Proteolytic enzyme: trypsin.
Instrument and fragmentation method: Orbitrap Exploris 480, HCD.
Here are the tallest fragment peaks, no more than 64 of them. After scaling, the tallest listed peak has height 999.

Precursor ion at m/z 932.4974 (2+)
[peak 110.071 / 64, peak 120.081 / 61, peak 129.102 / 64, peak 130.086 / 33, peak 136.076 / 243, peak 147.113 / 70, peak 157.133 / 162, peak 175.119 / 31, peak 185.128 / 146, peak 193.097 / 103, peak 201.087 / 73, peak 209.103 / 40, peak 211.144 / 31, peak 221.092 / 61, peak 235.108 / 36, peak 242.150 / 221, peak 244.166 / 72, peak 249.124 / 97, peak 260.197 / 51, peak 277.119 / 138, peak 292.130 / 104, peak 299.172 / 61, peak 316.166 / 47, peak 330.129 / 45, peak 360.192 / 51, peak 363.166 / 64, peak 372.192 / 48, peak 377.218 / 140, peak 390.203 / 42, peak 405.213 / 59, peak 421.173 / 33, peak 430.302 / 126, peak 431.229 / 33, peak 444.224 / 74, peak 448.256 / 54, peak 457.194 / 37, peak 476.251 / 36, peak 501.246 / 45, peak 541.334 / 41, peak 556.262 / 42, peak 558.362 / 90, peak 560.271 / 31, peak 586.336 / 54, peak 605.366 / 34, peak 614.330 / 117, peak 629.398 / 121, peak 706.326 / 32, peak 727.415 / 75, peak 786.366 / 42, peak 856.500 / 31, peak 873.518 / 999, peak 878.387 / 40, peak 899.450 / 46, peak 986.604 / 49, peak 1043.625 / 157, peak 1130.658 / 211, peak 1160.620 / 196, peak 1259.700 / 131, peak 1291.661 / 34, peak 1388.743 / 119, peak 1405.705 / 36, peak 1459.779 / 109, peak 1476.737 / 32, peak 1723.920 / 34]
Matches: {"ALGYAEESGIPFAQGLLK": 0.99}
Error: +1.3 ppm; Backbone bonds with an ion: 14 of 17; Neutral mass: 1862.980 Da; Peptide ends: one end was not made by the enzyme
Assigned peaks:
[peak 110.071 / 64 <?>, peak 120.081 / 61 <imm F>, peak 129.102 / 64 <y1-H2O>, peak 130.086 / 33 <y1-NH3>, peak 136.076 / 243 <imm Y>, peak 147.113 / 70 <y1>, peak 157.133 / 162 <a2>, peak 175.119 / 31 <?>, peak 185.128 / 146 <b2>, peak 193.097 / 103 <int GY-CO>, peak 201.087 / 73 <int AE>, peak 209.103 / 40 <?>, peak 211.144 / 31 <int IP>, peak 221.092 / 61 <int GY>, peak 235.108 / 36 <int YA>, peak 242.150 / 221 <b3>, peak 244.166 / 72 <?>, peak 249.124 / 97 <?>, peak 260.197 / 51 <y2>, peak 277.119 / 138 <?>, peak 292.130 / 104 <int GYA>, peak 299.172 / 61 <int QGL>, peak 316.166 / 47 <int PFA>, peak 330.129 / 45 <int AEE>, peak 360.192 / 51 <?>, peak 363.166 / 64 <?>, peak 372.192 / 48 <?>, peak 377.218 / 140 <a4>, peak 390.203 / 42 <?>, peak 405.213 / 59 <b4>, peak 421.173 / 33 <int GYAE>, peak 430.302 / 126 <y4>, peak 431.229 / 33 <?>, peak 444.224 / 74 <int PFAQ>, peak 448.256 / 54 <a5>, peak 457.194 / 37 <?>, peak 476.251 / 36 <b5>, peak 501.246 / 45 <int PFAQG>, peak 541.334 / 41 <y5-NH3>, peak 556.262 / 42 <?>, peak 558.362 / 90 <y5>, peak 560.271 / 31 <?>, peak 586.336 / 54 <?>, peak 605.366 / 34 <?>, peak 614.330 / 117 <int PFAQGL>, peak 629.398 / 121 <y6>, peak 706.326 / 32 <?>, peak 727.415 / 75 <?>, peak 786.366 / 42 <?>, peak 856.500 / 31 <y8-NH3>, peak 873.518 / 999 <y8>, peak 878.387 / 40 <b9>, peak 899.450 / 46 <?>, peak 986.604 / 49 <y9>, peak 1043.625 / 157 <y10>, peak 1130.658 / 211 <y11>, peak 1160.620 / 196 <?>, peak 1259.700 / 131 <y12>, peak 1291.661 / 34 <?>, peak 1388.743 / 119 <y13>, peak 1405.705 / 36 <?>, peak 1459.779 / 109 <y14>, peak 1476.737 / 32 <?>, peak 1723.920 / 34 <?>]